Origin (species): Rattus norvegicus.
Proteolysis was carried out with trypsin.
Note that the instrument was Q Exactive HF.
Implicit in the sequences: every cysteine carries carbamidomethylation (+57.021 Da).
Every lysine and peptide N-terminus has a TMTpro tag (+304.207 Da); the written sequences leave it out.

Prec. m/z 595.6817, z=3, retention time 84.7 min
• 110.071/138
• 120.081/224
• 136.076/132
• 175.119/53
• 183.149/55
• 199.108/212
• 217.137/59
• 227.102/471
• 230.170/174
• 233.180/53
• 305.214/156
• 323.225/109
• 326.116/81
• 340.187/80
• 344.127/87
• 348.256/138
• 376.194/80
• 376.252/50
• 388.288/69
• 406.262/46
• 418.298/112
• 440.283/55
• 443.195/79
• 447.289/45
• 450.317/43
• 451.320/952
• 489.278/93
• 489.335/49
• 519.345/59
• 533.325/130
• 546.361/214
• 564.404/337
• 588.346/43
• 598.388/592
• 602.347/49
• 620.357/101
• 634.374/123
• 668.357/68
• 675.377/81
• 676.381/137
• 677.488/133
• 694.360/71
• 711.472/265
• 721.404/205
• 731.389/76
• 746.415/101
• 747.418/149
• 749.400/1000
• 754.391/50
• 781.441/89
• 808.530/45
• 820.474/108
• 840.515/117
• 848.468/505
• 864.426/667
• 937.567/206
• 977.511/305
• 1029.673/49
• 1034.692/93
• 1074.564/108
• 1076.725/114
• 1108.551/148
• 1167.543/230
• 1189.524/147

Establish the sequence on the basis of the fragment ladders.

Precursor (3+) at m/z 595.6817: neutral mass 1784.023 Da.

y series, C-terminal end first, starting from the mass of water plus a proton (19.018):
y1 451.320: +432.302 = K(+304.21)
y2 598.388: +147.068 = F
y3 711.472: +113.084 = L/I
y4 840.515: +129.043 = E
y5 937.567: +97.052 = P
MH+ minus the last y ion: 847.46 = an open gap

With a proton (1.007) as the starting point, the b ladder from the N-terminus reads:
b1 418.298: +417.291 = L/I with the terminal +304.21
b2 533.325: +115.027 = D
b3 620.357: +87.032 = S
b4 749.400: +129.043 = E
b5 848.468: +99.068 = V
b7 1074.564: +226.096 = possibly E + P
From the final b ion to the whole peptide (MH+ minus water): 692.46 = an open gap

Spectrum assigned to LDSEVPEIFK (calc. 1784.022 Da). These steps cannot tell L from I.

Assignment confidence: 99%
Fragment annotation:
imm(F) 120.08
internal PE-CO 199.11
internal PE 227.10
intact tag 305.21
internal PEI 340.19
b_1 418.30
y_1 451.32
b_2 533.33
y_2 598.39
b_3-H2O 602.35
b_3 620.36
y_3 711.47
a_4 721.40
b_4-H2O 731.39
b_4 749.40
a_5 820.47
y_4 840.52
b_5 848.47
y_5 937.57
b_7 1074.56